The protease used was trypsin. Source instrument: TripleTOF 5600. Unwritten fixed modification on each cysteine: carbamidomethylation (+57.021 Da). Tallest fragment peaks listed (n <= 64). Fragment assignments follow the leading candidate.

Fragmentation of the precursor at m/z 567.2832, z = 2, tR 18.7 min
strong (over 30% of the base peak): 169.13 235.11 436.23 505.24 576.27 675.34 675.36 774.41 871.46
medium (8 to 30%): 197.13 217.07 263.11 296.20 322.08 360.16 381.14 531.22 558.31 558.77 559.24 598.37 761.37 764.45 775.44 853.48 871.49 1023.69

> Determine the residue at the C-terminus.
R = arginine.

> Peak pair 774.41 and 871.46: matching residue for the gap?
Peak-to-peak difference 97.05; matches proline (P), residue mass 97.05.

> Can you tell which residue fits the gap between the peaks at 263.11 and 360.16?
The spacing comes out at 97.05. That corresponds to proline (P), residue mass 97.05.

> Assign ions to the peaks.
a2 at 235.11; b2 at 263.11; b3 at 360.16; y8^2 at 436.23; y4 at 505.24; prec-NH3^2 at 558.77; y5-NH3 at 559.24; y5 at 576.27; y6 at 675.34; y7 at 774.41; y8 at 871.46

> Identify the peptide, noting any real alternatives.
{"DFPVVANTDR": "99%"}

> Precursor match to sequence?
Computed m/z 567.2829, giving +0.5 ppm error.

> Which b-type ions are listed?
b2 and b3.

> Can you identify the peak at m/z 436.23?
You are looking at y8^2 at m/z 436.23, which corresponds to the last 8 residues (PVVANTDR), charge 2+.

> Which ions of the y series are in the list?
y4, y5, y6, y7 and y8.